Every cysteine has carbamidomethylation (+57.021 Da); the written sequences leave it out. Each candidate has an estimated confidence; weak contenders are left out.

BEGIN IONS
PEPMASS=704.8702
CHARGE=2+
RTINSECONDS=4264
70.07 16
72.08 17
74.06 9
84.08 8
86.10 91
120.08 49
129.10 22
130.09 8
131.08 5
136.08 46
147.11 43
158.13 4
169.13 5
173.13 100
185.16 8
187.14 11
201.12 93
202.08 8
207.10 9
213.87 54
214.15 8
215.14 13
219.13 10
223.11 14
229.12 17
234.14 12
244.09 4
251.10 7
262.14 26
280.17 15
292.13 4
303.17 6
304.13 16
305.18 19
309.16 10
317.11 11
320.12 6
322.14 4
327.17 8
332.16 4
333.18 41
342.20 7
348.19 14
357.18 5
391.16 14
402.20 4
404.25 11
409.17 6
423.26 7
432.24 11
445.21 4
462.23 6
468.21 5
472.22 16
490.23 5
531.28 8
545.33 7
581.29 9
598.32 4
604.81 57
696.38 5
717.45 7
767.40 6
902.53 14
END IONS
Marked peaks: y1 (147.11), y2 (262.14), y3 (333.18), y4 (432.24), y5 (545.33), y10 2+ (531.28), y11 2+ (604.81), b2 (201.12), b3 (348.19), y1-H2O (129.10), y1-NH3 (130.09), a2 (173.13), int(FGD) (320.12), imm V (72.08), imm T (74.06), imm K-NH3 (84.08), imm L/I (86.10), imm F (120.08)
Rank 1: SLFGDTDKLVADK
Estimated confidence: 99%
Other contenders: none in contention
Modifications: none
Precursor error: +0.9 ppm
Explained intensity: 56%
Cleavages seen: 7 of 12
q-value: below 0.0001
Measured neutral mass: 1407.726 Da
Order taken from the database: S1-L2, G4-K8
Likely interfering peptide: GTYSVGQSLIVASK (2+), giving y2 (234.14), y3 (305.18), b3 (322.14), y4 (404.25), b4 (409.17), y7 (717.45), y9 (902.53)

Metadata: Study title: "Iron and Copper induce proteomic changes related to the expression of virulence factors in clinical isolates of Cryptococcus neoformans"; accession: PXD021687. Organism: Cryptococcus neoformans VNI. Conditions of this sample: strain: clinical isolate 2807 (VNI); material: cytoplasmic protein extract of yeast cells; medium: minimal medium. The peptides come from proteins digested with trypsin. The mass spectrometer used for acquisition was Q Exactive HF.